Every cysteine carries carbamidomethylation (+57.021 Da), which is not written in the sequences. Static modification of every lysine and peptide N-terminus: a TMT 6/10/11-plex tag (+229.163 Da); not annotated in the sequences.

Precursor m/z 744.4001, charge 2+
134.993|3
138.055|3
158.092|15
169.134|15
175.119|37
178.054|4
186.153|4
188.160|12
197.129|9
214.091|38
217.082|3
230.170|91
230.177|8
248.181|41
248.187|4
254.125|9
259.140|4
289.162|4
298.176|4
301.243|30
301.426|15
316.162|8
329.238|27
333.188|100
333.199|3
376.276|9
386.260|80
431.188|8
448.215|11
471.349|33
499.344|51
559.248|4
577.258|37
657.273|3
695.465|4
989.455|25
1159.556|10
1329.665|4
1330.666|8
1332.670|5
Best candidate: VGIPVTDEN(+0.98)GTR, secure
Modified residues: deamidation on N9
Formula: C60[13C]4H107N16[15N]O23
Mass error: +1.8 ppm
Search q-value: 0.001
Source protein: Sideroflexin-1 (Sfxn1, Q99JR1)
Position in protein: 203-214
Taxon: Mus musculus
Observed mass: 1486.786 Da
What each peak is: y1 = 175.119; y3 = 333.188; y4 = 448.215; y5 = 577.258; y9 = 989.455; y11 = 1159.556; b1 = 329.238; b2 = 386.260; b3 = 499.344; b5 = 695.465; y1-NH3 = 158.092; y2-NH3 = 259.140; y3-NH3 = 316.162; y4-NH3 = 431.188; y5-H2O = 559.248; a1 = 301.243; a3 = 471.349; int(PV-CO) = 169.134; int(PV) = 197.129; int(TD) = 217.082; int(PVT) = 298.176; int(PVTDEN(+0.98)) = 657.273; tag ion = 230.170

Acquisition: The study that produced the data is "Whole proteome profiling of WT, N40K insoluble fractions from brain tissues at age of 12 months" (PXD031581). The specimen is from Mus musculus. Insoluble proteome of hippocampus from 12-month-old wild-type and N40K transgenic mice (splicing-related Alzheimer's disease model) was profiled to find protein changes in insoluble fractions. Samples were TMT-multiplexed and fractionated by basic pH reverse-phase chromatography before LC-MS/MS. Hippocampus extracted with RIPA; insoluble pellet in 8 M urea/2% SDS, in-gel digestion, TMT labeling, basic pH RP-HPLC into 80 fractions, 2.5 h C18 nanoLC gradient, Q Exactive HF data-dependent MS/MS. Experimental condition: run type: fraction series; material: hippocampus; time: 12 months of age; extract: RIPA-insoluble fraction (8 M urea, 2% SDS); tmt mix: wild type and N40K transgenic; fraction: 35. Cleaved with trypsin. Acquisition details: instrument Q Exactive HF, fragmentation HCD.